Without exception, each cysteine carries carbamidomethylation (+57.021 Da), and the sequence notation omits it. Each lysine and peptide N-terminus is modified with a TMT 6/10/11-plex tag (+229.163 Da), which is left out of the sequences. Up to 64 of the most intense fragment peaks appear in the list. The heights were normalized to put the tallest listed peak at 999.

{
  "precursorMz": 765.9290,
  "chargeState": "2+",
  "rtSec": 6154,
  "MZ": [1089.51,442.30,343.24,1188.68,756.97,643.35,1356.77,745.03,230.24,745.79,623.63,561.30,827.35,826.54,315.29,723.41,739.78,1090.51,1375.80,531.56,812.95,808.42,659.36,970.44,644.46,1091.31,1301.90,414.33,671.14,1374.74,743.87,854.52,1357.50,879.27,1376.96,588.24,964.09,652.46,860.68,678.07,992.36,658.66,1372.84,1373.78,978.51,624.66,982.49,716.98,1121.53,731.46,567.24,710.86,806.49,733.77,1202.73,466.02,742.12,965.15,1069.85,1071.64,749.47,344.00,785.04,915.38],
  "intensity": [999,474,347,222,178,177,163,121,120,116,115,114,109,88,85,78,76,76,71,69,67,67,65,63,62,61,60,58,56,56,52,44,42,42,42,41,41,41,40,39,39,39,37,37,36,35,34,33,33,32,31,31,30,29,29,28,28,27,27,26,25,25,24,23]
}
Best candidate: LVPLAMQSATDR (99%)
Modifications: only the fixed ones
Molecular formula: C63[13C]4H116N17[15N]O20S
Calculated mass: 1529.8439 Da
Mass error: -0.3 ppm
Bonds covered: 7 of 11
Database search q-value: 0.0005
Residues whose order the peaks leave open: P3-L4, S8-D11
Fragment assignments: a1 = 315.29, b1 = 343.24, a2 = 414.33, b2 = 442.30, b4 = 652.46, y6-H2O = 659.36, b5 = 723.41, precursor-H2O++ = 756.97, y7 = 808.42, a6 = 826.54, b6 = 854.52, b7 = 982.49, y10 = 1089.51, y10 13C = 1090.51, y11 = 1188.68, b11 = 1356.77

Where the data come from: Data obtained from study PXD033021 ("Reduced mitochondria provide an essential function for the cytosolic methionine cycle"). The sample material stems from Paratrimastix pyriformis. Sample details: material: cells; tmt channels: differential centrifugation subcellular fractions (LOPIT). Protein digestion was performed with trypsin. Tandem mass spectra were obtained on Orbitrap Fusion by means of CID fragmentation. Fragment masses are of low resolution, good to about 0.5 m/z.